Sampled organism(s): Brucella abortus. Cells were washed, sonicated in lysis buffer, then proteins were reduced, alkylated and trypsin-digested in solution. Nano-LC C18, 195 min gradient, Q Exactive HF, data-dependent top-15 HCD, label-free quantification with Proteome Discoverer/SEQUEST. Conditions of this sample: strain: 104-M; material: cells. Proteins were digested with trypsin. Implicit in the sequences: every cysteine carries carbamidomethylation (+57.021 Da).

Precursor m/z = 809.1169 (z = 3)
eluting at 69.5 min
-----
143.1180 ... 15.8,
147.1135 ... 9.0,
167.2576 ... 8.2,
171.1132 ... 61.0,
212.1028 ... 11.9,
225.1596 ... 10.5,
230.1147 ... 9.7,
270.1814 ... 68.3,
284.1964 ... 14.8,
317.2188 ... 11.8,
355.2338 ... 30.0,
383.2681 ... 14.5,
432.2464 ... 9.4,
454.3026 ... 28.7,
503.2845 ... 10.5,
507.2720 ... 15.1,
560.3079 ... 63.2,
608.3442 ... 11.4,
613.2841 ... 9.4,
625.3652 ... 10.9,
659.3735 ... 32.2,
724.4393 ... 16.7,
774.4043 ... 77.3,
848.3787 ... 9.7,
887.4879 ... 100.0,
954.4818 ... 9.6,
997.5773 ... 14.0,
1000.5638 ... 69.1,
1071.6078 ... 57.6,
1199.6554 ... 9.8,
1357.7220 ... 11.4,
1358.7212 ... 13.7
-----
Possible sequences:
* VAVLAGNVATTAGTQALIDVGADAVK, 0.99
Mods: none | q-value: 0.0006 | Protein: Inosine-5'-monophosphate dehydrogenase (guaB, Q577G1) | Location: 279-304
What each peak is:
147.11 → y1
317.22 → y3
432.25 → y4
503.28 → y5
560.31 → y6
659.37 → y7
774.40 → y8
887.49 → y9
1000.56 → y10
1071.61 → y11
1199.66 → y12
1357.72 → y14
171.11 → b2
270.18 → b3
383.27 → b4
454.30 → b5
625.37 → b7
724.44 → b8
997.58 → b11
608.34 → b7-NH3
143.12 → a2
212.10 → int TQ-H2O
230.11 → int TQ
284.20 → int AVL
355.23 → int AVLA
1358.72 → y14 13C